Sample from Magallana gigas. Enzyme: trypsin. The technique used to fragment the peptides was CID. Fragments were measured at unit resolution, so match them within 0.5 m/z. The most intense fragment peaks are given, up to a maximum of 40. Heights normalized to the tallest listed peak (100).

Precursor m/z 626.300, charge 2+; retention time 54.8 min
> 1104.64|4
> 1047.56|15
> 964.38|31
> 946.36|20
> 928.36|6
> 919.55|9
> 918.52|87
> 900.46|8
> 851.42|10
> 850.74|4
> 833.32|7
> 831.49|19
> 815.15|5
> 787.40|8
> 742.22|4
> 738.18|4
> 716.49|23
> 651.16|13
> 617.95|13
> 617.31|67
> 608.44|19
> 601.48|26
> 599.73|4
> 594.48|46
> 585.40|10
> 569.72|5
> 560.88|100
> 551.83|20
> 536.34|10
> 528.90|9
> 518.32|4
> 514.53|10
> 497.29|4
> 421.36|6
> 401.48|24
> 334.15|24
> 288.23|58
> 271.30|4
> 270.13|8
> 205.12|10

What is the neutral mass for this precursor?
Evaluating 2 × (m/z − 1.00728) gives 1250.585 Da.

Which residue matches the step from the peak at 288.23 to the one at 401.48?
gap=113.25; residue=leucine or isoleucine (L/I); residue mass=113.08

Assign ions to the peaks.
b2	205.12
y2-H2O	270.13
y2	288.23
b3	334.15
y3	401.48
b4	421.36
y4-NH3	497.29
y4	514.53
b5-H2O	518.32
b5	536.34
b10^2	560.88
y5	601.48
parent-H2O^2	617.31
b6	651.16
y6	716.49
b7	738.18
y7	831.49
b8-H2O	833.32
b8	851.42
y8-H2O	900.46
y8	918.52
y8 13C	919.55
b9-H2O	946.36
b9	964.38
y9	1047.56
y10	1104.64

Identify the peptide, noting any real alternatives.
M[+15.9949]GESDDSLIRL [high]

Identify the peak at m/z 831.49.
The peak at m/z 831.49 belongs to y7, i.e. the last 7 residues (DDSLIRL), charge 1+.

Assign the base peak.
The ion b10^2 gives the peak at m/z 560.88; it corresponds to the first 10 residues (MGESDDSLIR), charge 2+.